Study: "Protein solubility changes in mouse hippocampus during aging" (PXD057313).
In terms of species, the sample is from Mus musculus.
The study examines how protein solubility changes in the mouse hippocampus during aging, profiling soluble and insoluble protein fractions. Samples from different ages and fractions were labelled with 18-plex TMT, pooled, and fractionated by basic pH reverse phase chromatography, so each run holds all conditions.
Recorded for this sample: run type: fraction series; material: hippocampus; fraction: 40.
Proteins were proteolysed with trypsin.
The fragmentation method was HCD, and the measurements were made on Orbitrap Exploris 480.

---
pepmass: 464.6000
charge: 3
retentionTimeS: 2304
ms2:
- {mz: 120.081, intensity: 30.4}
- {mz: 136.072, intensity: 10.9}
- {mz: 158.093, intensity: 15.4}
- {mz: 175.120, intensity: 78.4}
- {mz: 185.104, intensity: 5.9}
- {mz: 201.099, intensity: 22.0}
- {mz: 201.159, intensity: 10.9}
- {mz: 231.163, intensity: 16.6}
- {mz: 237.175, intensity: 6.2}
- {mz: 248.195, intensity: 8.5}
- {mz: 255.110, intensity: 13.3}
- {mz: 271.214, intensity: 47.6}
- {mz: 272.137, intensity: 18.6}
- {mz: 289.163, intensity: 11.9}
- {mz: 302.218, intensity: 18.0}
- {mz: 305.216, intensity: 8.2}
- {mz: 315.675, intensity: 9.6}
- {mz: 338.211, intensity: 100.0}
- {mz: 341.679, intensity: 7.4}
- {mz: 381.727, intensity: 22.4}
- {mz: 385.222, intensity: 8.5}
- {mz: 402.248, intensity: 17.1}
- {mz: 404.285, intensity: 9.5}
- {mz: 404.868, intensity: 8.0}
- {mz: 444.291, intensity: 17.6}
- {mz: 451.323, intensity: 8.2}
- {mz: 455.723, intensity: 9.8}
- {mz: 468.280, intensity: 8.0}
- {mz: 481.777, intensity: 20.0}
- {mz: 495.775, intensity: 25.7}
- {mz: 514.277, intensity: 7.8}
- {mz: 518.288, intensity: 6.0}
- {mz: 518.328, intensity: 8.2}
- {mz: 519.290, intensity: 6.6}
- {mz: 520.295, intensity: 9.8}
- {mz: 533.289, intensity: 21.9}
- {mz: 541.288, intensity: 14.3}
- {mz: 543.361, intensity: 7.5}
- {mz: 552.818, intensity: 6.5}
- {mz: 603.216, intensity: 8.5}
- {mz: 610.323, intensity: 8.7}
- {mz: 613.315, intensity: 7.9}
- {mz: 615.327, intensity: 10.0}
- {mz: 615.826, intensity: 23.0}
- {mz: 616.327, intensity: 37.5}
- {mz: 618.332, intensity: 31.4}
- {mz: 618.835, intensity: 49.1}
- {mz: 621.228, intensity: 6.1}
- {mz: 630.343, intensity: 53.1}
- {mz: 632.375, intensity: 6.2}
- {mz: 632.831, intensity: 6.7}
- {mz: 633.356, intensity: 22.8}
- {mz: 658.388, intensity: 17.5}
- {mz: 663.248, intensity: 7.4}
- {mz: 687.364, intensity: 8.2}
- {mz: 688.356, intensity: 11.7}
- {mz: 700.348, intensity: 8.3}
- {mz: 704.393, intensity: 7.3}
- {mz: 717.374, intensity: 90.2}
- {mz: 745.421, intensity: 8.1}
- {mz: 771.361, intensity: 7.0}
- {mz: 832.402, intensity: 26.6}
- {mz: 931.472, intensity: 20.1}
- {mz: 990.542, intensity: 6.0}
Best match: [TMTpro]-RVDSPMLNR (confidence 99%)
Molecular formula: C52[13C]7H103N17[15N]2O17S
Theoretical neutral mass: 1390.7676 Da
Precursor error: +7.6 ppm
Matched intensity: 51%
Bond coverage: 8 of 8
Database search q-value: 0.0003
Taxon: Mus musculus
Order taken from the database: none
Assigned peaks: 158.093: y1-NH3; 175.120: y1; 231.163: b1 2+; 272.137: y2-NH3; 289.163: y2; 305.216: cleaved tag; 315.675: y5 2+; 338.211: b3 2+; 381.727: b4 2+; 385.222: y3-NH3; 402.248: y3; 495.775: b6 2+; 533.289: y4; 543.361: b2-NH3; 613.315: y5-NH3; 630.343: y5; 658.388: b3-NH3; 700.348: y6-NH3; 717.374: y6; 745.421: b4-NH3; 832.402: y7; 931.472: y8; 990.542: b6